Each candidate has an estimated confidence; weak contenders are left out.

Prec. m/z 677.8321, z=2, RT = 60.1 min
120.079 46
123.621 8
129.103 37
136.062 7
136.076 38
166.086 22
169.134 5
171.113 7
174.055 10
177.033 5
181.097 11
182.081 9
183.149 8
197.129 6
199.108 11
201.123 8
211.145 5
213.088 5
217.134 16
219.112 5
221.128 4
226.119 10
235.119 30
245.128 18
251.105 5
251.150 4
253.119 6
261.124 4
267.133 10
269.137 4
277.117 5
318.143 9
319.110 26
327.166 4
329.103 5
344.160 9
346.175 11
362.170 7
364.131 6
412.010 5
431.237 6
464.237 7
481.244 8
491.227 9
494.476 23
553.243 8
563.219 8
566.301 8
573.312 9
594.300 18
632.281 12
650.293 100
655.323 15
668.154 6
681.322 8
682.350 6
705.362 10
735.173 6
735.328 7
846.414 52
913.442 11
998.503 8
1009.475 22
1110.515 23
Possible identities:
#1 FPTYPVPHYSF (prob. 99%)
Modifications: none; Mass error: +7.6 ppm; Share of listed intensity explained: 60%; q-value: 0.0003; Measured neutral mass: 1353.650 Da; Order taken from the database: F1-P2, P5-V6, H8-Y9
Matched peaks: 166.09 y(1), 253.12 y(2), 553.24 y(4), 650.29 y(5), 846.41 y(7), 1009.48 y(8), 1110.52 y(9), 245.13 b(2), 346.18 b(3), 705.36 b(6), 632.28 y(5)-18, 491.23 b(4)-18, 217.13 a(2), 169.13 int(PV-28), 171.11 int(PT-28), 181.10 int(PT-18), 197.13 int(PV), 199.11 int(PT), 235.12 int(PH), 261.12 int(YP), 344.16 int(PTY-18), 362.17 int(PTY), 431.24 int(PVPH), 594.30 int(PVPHY), 120.08 F immonium, 136.08 Y immonium

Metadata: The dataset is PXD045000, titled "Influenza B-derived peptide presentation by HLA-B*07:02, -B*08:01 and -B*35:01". organism=Homo sapiens. The peptides were not produced by a protease digestion step. Instrument used: Q Exactive.